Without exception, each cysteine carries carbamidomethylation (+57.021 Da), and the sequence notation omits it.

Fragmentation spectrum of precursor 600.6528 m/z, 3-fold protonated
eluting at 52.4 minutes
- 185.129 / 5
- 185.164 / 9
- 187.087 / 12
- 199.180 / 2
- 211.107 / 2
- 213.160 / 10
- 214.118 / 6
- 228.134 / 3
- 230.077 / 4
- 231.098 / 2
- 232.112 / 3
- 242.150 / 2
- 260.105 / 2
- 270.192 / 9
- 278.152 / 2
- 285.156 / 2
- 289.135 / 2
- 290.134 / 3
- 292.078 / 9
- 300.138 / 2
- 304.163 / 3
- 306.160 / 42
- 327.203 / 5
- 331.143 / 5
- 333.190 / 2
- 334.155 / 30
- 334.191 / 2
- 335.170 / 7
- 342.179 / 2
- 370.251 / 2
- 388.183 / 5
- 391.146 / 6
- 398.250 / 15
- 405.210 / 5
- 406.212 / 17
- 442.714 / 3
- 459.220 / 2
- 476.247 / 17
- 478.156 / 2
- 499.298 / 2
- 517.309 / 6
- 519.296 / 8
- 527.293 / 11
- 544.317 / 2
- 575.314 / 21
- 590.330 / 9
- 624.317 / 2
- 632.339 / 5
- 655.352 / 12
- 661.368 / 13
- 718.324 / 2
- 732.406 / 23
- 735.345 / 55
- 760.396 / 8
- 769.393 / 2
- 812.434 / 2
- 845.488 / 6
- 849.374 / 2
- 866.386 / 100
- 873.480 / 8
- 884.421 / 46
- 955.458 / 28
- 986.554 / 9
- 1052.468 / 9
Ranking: {"RIQEQNDAIAAAIAGMK": "99%"}
Modifications: none
Precursor error: +0.3 ppm
Intensity explained: 35%
Cleavages seen: 14 of 16
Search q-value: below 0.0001
Observed mass: 1798.937 Da
Order taken from the database: R1-I2, M16-K17
Peak annotations:
- 214.12: AAA internal
- 242.15: IAG internal
- 260.11: AGM internal
- 270.19: b2
- 278.15: y2
- 327.20: AIAA internal
- 335.17: y3
- 370.25: a3
- 398.25: b3
- 406.21: y4
- 442.71: b7(2+)
- 499.30: a4
- 519.30: y5
- 527.29: b4
- 590.33: y6
- 655.35: b5
- 661.37: y7
- 732.41: y8
- 769.39: b6
- 845.49: y9
- 884.42: b7
- 955.46: b8
Probably co-isolated: FWMCVATER [z=2] - y2 304.16, b2 334.16, y3 405.21, y4 476.25, y5 575.31, y6 735.35, y7 866.39, y8 1052.47

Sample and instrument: Source species: Leishmania mexicana MHOM/GT/2001/U1103. Conditions of this sample: strain: MHOM/GT/2001/U1103 Cas9 T7; material: flagellar skeletons (axonemes) of promastigotes; genotype: parental (Cas9 T7); extract: detergent- and salt-insoluble flagellar skeleton fraction. The proteins underwent trypsin digestion. Instrument used: Q Exactive. Fragmentation used: HCD.